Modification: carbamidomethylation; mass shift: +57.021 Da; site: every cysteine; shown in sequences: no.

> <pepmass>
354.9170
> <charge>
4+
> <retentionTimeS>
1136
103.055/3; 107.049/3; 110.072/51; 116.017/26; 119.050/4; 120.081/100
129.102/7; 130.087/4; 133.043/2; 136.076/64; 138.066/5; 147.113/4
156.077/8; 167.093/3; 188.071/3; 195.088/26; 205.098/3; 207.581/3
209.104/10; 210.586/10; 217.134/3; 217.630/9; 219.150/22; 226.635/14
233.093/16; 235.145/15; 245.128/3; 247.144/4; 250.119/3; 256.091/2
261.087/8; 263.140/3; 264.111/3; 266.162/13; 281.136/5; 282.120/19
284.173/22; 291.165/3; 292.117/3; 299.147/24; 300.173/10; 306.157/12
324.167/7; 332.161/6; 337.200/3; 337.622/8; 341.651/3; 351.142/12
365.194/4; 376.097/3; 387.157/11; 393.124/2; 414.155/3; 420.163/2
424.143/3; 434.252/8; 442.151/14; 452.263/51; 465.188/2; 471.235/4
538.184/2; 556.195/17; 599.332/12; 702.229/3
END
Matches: {"HGSCNYVFPAHK": 0.99}
Mods: only the fixed ones | Precursor error: -1.1 ppm | Residues the ladder does not order: H1-G2, Y6-V7, P9-A10
Identified fragments: 120.081 imm. F; 136.076 imm. Y; 110.072 imm. H; 452.263 y4; 195.088 b2; 219.150 int VF-CO; 284.173 y2; 282.120 b3; 556.195 b5; 235.145 int YV-CO; 442.151 b4; 226.635 y4^2+; 266.162 y2-H2O; 599.332 y5; 306.157 int PAH; 300.173 y5^2+; 209.104 int AH; 434.252 y4-H2O; 129.102 y1-H2O; 147.113 y1; 247.144 int VF; 130.087 y1-NH3; 337.200 y3-H2O; 264.111 b3-H2O; 414.155 a4; 217.134 int FP-CO; 263.140 int YV; 424.143 b4-H2O; 702.229 b6-NH3; 245.128 int FP; 167.093 a2; 538.184 b5-H2O; 133.043 imm. C(cam)

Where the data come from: Apoplastic fluid or o-chlorophenol-extracted culture medium proteins (or gel pieces) reduced with TCEP, alkylated, Lys-C/trypsin digested, C18 desalted; flagellin digests extracted without trypsin. Nano-LC C18, Q Exactive DDA, HCD top10. Experimental condition: organism: Arabidopsis thaliana; strain: Columbia; material: submerged culture medium; genotype: wild type; medium: B5 liquid medium with 1% sucrose; extract: Lys-C/trypsin digest. The protease used was trypsin. Acquired on Q Exactive with HCD.